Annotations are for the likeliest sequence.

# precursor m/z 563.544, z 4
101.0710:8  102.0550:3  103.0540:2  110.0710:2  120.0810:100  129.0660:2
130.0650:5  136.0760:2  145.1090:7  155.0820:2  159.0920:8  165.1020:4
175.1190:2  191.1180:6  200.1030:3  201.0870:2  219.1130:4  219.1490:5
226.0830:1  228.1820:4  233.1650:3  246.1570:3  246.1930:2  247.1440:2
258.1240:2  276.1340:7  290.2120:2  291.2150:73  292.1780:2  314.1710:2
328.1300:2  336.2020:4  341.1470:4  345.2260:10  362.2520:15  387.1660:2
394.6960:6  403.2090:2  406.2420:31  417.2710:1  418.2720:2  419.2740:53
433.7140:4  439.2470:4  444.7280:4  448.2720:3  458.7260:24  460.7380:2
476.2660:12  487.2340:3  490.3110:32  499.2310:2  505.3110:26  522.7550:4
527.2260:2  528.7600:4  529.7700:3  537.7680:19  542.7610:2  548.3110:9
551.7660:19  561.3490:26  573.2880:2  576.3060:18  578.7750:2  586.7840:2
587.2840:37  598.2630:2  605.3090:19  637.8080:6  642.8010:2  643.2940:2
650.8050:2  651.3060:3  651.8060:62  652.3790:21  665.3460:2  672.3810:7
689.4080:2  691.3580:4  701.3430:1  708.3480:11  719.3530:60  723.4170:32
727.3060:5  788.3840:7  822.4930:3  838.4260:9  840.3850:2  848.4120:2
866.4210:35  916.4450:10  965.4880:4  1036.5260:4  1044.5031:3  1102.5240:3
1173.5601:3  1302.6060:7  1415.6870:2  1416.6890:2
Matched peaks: 101.0710: Q immonium, 102.0550: E immonium, 110.0710: H immonium, 120.0810: F immonium, 129.0660: internal AG, 145.1090: intact tag, 159.0920: W immonium, 200.1030: internal QA, 201.0870: internal AE, 258.1240: internal WA, 276.1340: internal FQ, 291.2150: y1, 292.1780: b1, 314.1710: internal AEL, 341.1470: internal PDQ, 345.2260: y2-NH3, 362.2520: y2, 387.1660: internal WAE, 394.6960: b5²⁺, 419.2740: y3, 439.2470: b2, 458.7260: b6²⁺, 490.3110: y4, 527.2260: internal PDQW, 542.7610: b7-H2O²⁺, 548.3110: a3, 551.7660: b7²⁺, 561.3490: y5, 576.3060: b3, 578.7750: b8-NH3²⁺, 587.2840: b8²⁺, 598.2630: internal PDQWA, 642.8010: b9-H2O²⁺, 643.2940: b9-NH3²⁺, 651.8060: b9²⁺, 672.3810: y6-NH3, 689.4080: y6, 708.3480: b10²⁺, 727.3060: internal PDQWAE, 788.3840: b5, 838.4260: y14²⁺, 916.4450: b6, 1102.5240: b7, 1173.5601: b8, 1302.6060: b9, 1415.6870: b10, 1416.6890: b10 isotope
Assignment: [+144.1021]-FFHPDQWAELFQAAGAK[+144.1021]
Confidence: 0.99
Molecular formula: C102[13C]6H151N25[15N]2O26 | Theoretical neutral mass: 2250.1466 Da | Bonds covered: 15 of 16 | Order taken from the database: P4-D5

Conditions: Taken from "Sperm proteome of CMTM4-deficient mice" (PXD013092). Derived from Mus musculus. Experimental condition: material: sperm; itraq mix: Cmtm4 knockout and wild type. Digestion was done with trypsin. Spectra from Q Exactive.